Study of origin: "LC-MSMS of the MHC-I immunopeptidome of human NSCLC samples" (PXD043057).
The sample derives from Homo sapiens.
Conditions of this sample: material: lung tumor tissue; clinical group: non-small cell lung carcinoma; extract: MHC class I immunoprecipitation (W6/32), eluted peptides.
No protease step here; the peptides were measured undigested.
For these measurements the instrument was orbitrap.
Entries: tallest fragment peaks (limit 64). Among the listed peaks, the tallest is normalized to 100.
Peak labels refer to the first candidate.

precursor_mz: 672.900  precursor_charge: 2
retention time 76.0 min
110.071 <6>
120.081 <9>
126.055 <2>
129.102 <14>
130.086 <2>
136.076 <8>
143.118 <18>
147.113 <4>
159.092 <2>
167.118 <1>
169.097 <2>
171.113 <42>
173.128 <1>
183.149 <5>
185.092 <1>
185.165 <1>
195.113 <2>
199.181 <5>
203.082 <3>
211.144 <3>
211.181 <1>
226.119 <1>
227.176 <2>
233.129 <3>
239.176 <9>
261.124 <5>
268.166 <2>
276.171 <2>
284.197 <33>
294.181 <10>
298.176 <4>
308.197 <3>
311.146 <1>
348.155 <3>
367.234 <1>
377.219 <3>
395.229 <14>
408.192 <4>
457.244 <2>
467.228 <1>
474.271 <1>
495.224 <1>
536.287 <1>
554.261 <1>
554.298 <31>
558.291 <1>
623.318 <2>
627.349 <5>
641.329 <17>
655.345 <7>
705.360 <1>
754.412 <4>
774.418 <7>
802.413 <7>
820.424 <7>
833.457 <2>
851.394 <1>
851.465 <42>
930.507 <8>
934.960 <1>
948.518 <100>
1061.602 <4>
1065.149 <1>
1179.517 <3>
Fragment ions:
- 147.113: y1 +K
- 294.181: y2 +F
- 457.244: y3 +Y
- 554.298: y4 +P
- 641.329: y5 +S
- 754.412: y6 +L
- 851.465: y7 +P
- 948.518: y8 +P
- 1061.602: y9 +L
- 171.113: b2 +AV
- 284.197: b3 +I
- 129.102: y1-H2O
- 130.086: y1-NH3
- 276.171: y2-H2O
- 536.287: y4-H2O
- 623.318: y5-H2O
- 833.457: y7-H2O
- 930.507: y8-H2O
- 143.118: a2
- 167.118: internal PP-CO
- 183.149: internal LP-CO
- 185.092: internal SP
- 195.113: internal PP
- 199.181: internal IL-CO
- 211.144: internal LP
- 227.176: internal IL
- 233.129: internal PY-CO
- 261.124: internal PY
- 298.176: internal PLS
- 308.197: internal LPP
- 348.155: internal SPY
- 395.229: internal PPLS
- 408.192: internal PYF
- 495.224: internal SPYF
- 558.291: internal PLSPY
- 655.345: internal PPLSPY
- 705.360: internal PLSPYF
- 120.081: immonium F
- 136.076: immonium Y
Match: AVILPPLSPYFK
Estimated probability: 0.99
PTMs: none
Elemental formula: C68H105N13O15
Monoisotopic mass: 1343.7853 Da
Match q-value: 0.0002
Protein: NADH dehydrogenase [ubiquinone] 1 alpha subcomplex subunit 3 (NDUFA3, O95167)
Protein positions: 29-40
Taxon: Homo sapiens
Measured neutral mass: 1343.785 Da
Order taken from the database: A1-V2